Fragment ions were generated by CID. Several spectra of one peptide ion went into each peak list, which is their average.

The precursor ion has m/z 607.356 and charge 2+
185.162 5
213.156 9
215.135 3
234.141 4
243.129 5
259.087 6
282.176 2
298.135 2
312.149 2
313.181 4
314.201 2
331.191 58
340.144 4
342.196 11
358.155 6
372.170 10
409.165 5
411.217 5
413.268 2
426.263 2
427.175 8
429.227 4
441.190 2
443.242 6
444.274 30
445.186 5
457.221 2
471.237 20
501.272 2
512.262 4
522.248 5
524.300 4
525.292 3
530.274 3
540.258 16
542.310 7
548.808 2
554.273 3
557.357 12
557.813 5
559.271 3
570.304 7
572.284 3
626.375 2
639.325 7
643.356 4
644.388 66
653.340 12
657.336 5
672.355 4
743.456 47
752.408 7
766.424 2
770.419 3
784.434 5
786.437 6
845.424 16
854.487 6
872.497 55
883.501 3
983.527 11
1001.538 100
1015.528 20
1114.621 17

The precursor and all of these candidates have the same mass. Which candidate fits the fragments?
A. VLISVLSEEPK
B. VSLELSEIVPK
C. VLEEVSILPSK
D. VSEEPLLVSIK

Option C.

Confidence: 0.99
Labelled peaks: {"234.141": "y2 +SK", "331.191": "y3 +P", "444.274": "y4 +L", "557.357": "y5 +I", "644.388": "y6 +S", "743.456": "y7 +V", "872.497": "y8 +E", "1001.538": "y9 +E", "501.272": "y9++", "1114.621": "y10 +L", "557.813": "y10++", "213.156": "b2 +VL", "342.196": "b3 +E", "471.237": "b4 +E", "570.304": "b5 +V", "657.336": "b6 +S", "770.419": "b7 +I", "883.501": "b8 +L", "313.181": "y3-H2O", "426.263": "y4-H2O", "626.375": "y6-H2O", "854.487": "y8-H2O", "983.527": "y9-H2O", "548.808": "y10-H2O++", "639.325": "b6-H2O", "752.408": "b7-H2O", "185.162": "a2", "314.201": "a3", "443.242": "a4", "542.310": "a5", "215.135": "internal LE-CO", "243.129": "internal LE", "259.087": "internal EE", "340.144": "internal EEV-H2O", "358.155": "internal EEV", "372.170": "internal LEE", "413.268": "internal VSIL", "429.227": "internal EVSI", "445.186": "internal EEVS"}